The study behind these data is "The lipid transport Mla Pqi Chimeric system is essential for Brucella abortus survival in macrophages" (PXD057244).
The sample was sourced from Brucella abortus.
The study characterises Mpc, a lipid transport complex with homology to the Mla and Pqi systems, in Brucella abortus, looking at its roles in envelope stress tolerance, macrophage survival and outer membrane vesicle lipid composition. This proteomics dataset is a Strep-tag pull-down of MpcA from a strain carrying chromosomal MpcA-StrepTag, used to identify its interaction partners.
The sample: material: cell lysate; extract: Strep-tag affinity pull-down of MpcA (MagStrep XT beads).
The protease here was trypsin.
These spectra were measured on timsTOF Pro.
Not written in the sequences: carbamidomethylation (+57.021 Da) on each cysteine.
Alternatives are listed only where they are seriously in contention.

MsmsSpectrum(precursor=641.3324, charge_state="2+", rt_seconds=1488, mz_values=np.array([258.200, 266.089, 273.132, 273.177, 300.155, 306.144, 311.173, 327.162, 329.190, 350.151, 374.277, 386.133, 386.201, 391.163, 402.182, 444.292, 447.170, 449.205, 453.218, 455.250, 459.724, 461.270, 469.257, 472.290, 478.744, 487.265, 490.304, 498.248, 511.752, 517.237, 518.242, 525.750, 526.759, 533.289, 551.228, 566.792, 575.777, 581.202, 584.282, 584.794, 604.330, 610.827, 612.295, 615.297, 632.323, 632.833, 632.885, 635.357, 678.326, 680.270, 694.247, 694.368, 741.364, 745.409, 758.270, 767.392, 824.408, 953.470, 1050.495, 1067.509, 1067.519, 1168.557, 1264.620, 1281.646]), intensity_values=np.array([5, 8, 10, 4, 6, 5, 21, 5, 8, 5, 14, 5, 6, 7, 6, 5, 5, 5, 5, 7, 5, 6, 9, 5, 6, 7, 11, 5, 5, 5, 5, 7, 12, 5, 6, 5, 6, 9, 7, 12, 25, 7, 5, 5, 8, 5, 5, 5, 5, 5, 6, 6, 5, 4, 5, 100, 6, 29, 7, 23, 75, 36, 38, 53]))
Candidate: LTNWYDDVKK (prob. 0.99)
Mods: none
Elemental formula: C59H88N14O18
Theoretical neutral mass: 1280.6401 Da
Backbone bonds with an ion: 6 of 9
From protein: HTH-type transcriptional regulator (BruAb2_0715, Q577R3)
Location: 142-151
Precursor neutral mass: 1280.650 Da
Assigned peaks:
374.28	y3
604.33	y5
767.39	y6
953.47	y7
1067.52	y8
1168.56	y9
584.79	y9^2
678.33	b5
1050.50	y8-17
525.75	y8-17^2
575.78	y9-18^2
311.17	b3-18
632.32	p-18^2
1281.65	p
350.15	int(WY)